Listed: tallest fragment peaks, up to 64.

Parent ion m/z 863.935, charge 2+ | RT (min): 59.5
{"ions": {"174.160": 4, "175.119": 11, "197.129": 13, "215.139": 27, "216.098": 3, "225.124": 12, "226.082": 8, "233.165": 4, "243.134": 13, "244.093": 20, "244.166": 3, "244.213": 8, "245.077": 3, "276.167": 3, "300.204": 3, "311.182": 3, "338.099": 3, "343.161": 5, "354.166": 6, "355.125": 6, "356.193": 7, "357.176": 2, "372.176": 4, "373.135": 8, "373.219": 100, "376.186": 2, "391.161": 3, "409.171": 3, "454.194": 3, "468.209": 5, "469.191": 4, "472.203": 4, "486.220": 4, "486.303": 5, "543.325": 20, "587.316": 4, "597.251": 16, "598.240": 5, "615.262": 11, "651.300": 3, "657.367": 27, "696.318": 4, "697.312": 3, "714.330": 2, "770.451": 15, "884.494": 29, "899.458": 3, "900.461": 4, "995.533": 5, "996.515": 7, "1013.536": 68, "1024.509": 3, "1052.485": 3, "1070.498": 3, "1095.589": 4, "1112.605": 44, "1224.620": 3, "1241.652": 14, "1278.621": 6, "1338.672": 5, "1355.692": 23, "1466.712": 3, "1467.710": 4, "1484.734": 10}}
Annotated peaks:
- 373.219: y3
- 1013.536: y9
- 1112.605: y10
- 884.494: y8
- 215.139: a2
- 657.367: y6
- 1355.692: y12
- 244.093: internal EN
- 543.325: y5
- 597.251: b5-H2O
- 770.451: y7
- 1241.652: y11
- 243.134: b2
- 225.124: b2-H2O
- 175.119: y1
- 615.262: b5
- 1484.734: y13
- 373.135: internal ENE
- 226.082: internal EN-H2O
- 356.193: y3-NH3
- 996.515: y9-NH3
- 355.125: internal ENE-H2O
- 354.166: b3-H2O
- 598.240: b5-NH3
- 343.161: internal NEV
- 995.533: y9-H2O
- 468.209: b4-H2O
- 1338.672: y12-NH3
- 486.303: y4
- 486.220: b4
- 469.191: b4-NH3
- 372.176: b3
- 1467.710: y13-NH3
- 696.318: b6-H2O
- 472.203: internal ENEV
- 216.098: internal EN-CO
- 1052.485: b9-H2O
- 1224.620: y11-NH3
- 276.167: y2
- 1070.498: b9
- 1466.712: y13-H2O
- 714.330: b6
- 357.176: internal LEN
Candidate: ELENEVENLNGIPTR - 99%
Calculated mass: 1725.8533 Da | Bonds covered: 13 of 14 | Taxon: Entamoeba histolytica | Neutral mass: 1725.855 Da | Residues whose order the peaks leave open: E1-L2

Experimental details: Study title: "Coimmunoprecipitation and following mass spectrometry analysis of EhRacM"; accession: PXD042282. This one is from Entamoeba histolytica HM-1:IMSS. Sample details: strain: HM-1:IMSS; material: trophozoites; genotype: HA-EhRacM overexpression; treatment: DSP crosslinking; medium: BIS medium; extract: anti-HA co-immunoprecipitation eluate. The peptides come from proteins digested with trypsin. Note that the instrument was Orbitrap Fusion Lumos.